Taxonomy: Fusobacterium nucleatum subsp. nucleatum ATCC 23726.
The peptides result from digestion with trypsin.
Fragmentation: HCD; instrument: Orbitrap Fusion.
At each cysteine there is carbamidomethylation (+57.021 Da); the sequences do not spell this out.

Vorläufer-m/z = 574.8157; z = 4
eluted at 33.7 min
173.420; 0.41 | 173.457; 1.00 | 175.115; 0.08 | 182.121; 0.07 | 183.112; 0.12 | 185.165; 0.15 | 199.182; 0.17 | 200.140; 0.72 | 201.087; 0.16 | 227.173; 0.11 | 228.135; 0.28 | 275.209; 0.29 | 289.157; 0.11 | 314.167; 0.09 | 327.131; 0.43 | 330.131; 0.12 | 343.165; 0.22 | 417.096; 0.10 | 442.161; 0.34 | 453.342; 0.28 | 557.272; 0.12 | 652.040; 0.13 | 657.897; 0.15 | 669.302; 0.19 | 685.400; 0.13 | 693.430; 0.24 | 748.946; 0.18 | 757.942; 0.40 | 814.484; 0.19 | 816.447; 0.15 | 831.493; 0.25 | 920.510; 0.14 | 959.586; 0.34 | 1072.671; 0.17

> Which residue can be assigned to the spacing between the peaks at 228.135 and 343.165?
Observed 115.030, residue mass 115.027, matched to aspartate (D).

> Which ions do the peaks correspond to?
275.21 is y2 +KK, 831.49 is y7, 959.59 is y8 +K, 1072.67 is y9 +I, 657.90 is y11²⁺ +EI, 693.43 is y12²⁺ +A, 757.94 is y13²⁺ +E, 814.48 is y14²⁺ +I, 652.04 is y17³⁺ +PND, 228.14 is b2 +NI, 343.17 is b3 +D, 748.95 is y13-H2O²⁺, 920.51 is y16-NH3²⁺, 200.14 is a2, 199.18 is internal-II-CO, 201.09 is internal-EA, 227.17 is internal-II, 327.13 is internal-DPN, 330.13 is internal-EAE

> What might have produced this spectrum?
NIDPNDIEAEIIKNTDLIKK (high)

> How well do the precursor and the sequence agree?
The m/z should be 574.8153 in theory, so the error is +0.7 ppm.